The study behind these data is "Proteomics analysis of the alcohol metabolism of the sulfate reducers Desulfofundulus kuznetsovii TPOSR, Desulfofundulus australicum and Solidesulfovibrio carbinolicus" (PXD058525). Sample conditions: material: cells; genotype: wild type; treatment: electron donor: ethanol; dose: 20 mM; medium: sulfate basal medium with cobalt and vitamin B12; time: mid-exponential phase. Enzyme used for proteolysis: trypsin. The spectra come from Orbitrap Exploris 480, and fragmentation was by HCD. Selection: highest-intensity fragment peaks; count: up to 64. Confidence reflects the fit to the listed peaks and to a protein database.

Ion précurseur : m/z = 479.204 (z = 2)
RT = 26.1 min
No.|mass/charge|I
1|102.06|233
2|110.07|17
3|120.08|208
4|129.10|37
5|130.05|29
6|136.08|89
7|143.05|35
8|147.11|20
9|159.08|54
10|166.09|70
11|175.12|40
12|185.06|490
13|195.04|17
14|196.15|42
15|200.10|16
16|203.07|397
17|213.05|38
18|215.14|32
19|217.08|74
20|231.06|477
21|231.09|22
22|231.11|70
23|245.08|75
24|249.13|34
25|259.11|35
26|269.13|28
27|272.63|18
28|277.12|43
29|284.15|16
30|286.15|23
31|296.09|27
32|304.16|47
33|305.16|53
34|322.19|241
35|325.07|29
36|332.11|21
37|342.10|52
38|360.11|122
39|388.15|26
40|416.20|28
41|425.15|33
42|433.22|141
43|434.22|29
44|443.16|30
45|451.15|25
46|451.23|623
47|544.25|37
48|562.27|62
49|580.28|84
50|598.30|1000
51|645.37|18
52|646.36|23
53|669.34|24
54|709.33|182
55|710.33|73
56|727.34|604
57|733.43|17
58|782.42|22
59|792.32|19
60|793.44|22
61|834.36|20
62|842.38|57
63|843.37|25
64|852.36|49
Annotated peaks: 166.09: y_1, 322.19: y_2, 451.23: y_3, 598.30: y_4, 727.34: y_5, 842.38: y_6, 231.06: b_2, 360.11: b_3, 792.32: b_6, 305.16: y_2-NH3, 433.22: y_3-H2O, 709.33: y_5-H2O, 213.05: b_2-H2O, 342.10: b_3-H2O, 388.15: b_6-NH3(2+), 203.07: a_2, 332.11: a_3, 217.08: internal-DE-CO, 245.08: internal-DE, 249.13: internal-EF-CO, 259.11: internal-EF-H2O, 277.12: internal-EF, 286.15: internal-ER, 562.27: internal-EFER, 102.06: immonium E, 120.08: immonium F
Peptide: DDEFERF [near certain, 99%]
Bond coverage: 6 of 6 | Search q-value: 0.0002 | Precursor neutral mass: 956.393 Da | Residues whose order the peaks leave open: none